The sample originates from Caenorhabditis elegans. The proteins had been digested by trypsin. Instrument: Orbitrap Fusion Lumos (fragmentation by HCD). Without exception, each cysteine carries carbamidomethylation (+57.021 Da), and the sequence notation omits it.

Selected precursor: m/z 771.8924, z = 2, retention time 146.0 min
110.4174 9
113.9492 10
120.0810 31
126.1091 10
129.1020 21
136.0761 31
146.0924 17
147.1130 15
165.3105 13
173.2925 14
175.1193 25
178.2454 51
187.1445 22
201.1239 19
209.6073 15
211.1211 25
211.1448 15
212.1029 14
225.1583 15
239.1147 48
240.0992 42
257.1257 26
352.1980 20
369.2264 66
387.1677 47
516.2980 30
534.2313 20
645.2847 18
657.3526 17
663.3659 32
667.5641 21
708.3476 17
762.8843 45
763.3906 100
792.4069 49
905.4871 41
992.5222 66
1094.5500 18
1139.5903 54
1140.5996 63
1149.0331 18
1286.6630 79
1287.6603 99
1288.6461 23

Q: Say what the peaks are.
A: {"175.1193": "y1 +R", "369.2264": "y3 +PP", "516.2980": "y4 +F", "663.3659": "y5 +F", "792.4069": "y6 +E", "905.4871": "y7 +L", "992.5222": "y8 +S", "1139.5903": "y9 +F", "1286.6630": "y10 +F", "257.1257": "b2 +QQ", "352.1980": "y3-NH3", "239.1147": "b2-H2O", "240.0992": "b2-NH3", "387.1677": "b3-NH3", "534.2313": "b4-NH3", "762.8843": "prec-H2O++", "763.3906": "prec-NH3++", "201.1239": "SL internal", "120.0810": "Imm-F", "1140.5996": "y9 M+1", "1287.6603": "y10 M+1"}

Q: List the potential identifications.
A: QQFFSLEFFPPR, probability 0.99

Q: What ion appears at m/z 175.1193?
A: The identity of the m/z 175.1193 peak is y1: the last residue (R), charge 1+.

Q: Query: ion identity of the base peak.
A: The ion prec-NH3++ gives the peak at m/z 763.3906; it corresponds to the whole peptide after loss of ammonia.